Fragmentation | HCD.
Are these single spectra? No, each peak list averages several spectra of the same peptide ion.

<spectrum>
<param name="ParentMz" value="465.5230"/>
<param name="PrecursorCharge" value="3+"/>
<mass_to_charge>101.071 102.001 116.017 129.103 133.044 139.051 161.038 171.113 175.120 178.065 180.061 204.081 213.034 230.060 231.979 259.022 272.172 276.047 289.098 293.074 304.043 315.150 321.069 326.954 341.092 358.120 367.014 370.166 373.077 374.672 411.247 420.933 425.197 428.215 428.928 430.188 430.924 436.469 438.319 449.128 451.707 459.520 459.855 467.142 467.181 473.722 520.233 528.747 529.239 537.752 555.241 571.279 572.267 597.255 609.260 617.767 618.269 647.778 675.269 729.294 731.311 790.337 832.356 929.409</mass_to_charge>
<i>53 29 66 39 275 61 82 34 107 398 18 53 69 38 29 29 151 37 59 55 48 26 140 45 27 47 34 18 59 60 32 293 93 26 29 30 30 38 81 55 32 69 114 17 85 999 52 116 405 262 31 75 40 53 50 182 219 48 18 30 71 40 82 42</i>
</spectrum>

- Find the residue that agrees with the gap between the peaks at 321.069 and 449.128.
  The gap amounts to 128.059; the matching residue is glutamine (Q) at residue mass 128.059.

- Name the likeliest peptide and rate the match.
  C[+57.0215]C[+57.0215]QPTC[+57.0215]C[+57.0215]RPR
ID confidence: very high, 99%
Close rivals: none

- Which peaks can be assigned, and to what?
  y7^2+	473.722
y8-NH3^2+	529.239
a1	133.044
y8^2+	537.752
y9^2+ iso1	618.269
y9^2+	617.767
y2	272.172
b2	321.069
y8-H2O^2+	528.747
parent-H2O^3+ iso1	459.855
y1	175.120
y6^2+	425.197
y6-NH3	832.356
y4-NH3	571.279
y5-NH3	731.311
parent-H2O^3+	459.520
y5^2+	374.672
C[+57.0215]Q internal	289.098
b3	449.128
a2	293.074
imm. Q	101.071
y9-NH3^2+	609.260
y7-NH3	929.409
y3-NH3	411.247
PTC[+57.0215]C[+57.0215]R internal	675.269

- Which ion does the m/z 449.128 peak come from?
  The annotation at m/z 449.128 is b3, which stands for the first 3 residues (CCQ), charge 1+.

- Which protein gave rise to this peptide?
  Keratin-associated protein 4-11 (KRTAP4-11, Q9BYQ6), residues 59 to 68.